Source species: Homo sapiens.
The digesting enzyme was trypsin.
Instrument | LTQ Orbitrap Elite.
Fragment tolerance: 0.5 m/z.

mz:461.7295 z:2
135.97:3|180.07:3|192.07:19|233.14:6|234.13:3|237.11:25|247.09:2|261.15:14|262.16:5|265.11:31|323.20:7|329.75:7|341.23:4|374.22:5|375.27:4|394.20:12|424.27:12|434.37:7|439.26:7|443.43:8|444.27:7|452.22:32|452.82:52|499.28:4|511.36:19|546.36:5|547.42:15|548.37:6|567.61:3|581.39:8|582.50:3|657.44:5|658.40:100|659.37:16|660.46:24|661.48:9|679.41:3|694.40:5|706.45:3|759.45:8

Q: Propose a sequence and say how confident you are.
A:
1. YTFSGWR(+6.02) [99%]

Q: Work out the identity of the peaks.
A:
658.40 → y_5
452.82 → p-H2O++
265.11 → b_2
237.11 → a_2
511.36 → y_4
659.37 → y_5 M+1
424.27 → y_3
394.20 → b_3-H2O
759.45 → y_6
329.75 → y_5++
499.28 → b_4